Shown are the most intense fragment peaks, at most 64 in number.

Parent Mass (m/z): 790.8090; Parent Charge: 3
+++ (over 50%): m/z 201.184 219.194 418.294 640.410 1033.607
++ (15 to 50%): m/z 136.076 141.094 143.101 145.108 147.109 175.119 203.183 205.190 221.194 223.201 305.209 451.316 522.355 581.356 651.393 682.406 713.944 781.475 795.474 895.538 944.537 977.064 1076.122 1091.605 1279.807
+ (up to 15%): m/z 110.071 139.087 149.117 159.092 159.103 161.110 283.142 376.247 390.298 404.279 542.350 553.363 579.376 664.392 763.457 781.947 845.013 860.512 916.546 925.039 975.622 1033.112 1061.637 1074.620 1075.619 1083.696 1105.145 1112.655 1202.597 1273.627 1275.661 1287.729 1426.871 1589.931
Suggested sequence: [+304.2054]-LYTVYFPVK[+304.2054]EAK[+304.2054]
Certainty: 0.99
PTMs: an iTRAQ 8-plex tag on the N-terminus, an iTRAQ 8-plex tag on K9 and an iTRAQ 8-plex tag on K12
Molecular formula: C93[13C]21H180N23[15N]3O27
Calculated monoisotopic mass: 2369.4127 Da
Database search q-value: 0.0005
Protein match: MI domain-containing protein (PHATRDRAFT_47943, B7G5G1)
Location: 638-649
Species: Phaeodactylum tricornutum
Neutral mass: 2369.405 Da
Order not fixed by the main ion series: P7-V8
Explained peaks: {"y1": 451.316, "y2": 522.355, "y3": 651.393, "y4": 1083.696, "y4++": 542.350, "y6": 1279.807, "y6++": 640.410, "y7": 1426.871, "y7++": 713.944, "y8": 1589.931, "y8++": 795.474, "y9++": 845.013, "y10++": 895.538, "y11++": 977.064, "b1": 418.294, "b2": 581.356, "b3": 682.406, "b4": 781.475, "b5": 944.537, "b6": 1091.605, "b8": 1287.729, "b9++": 860.512, "b10++": 925.039, "b3-H2O": 664.392, "b4-H2O": 763.457, "a1": 390.298, "a2": 553.363, "a5": 916.546, "Imm-Y": 136.076, "cleaved tag": 305.209}

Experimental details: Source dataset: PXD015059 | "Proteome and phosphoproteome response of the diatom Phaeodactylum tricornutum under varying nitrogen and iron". Biological source: Phaeodactylum tricornutum. Experimental condition: material: cells. Digestion was done with trypsin. The instrument used was LTQ Orbitrap Velos.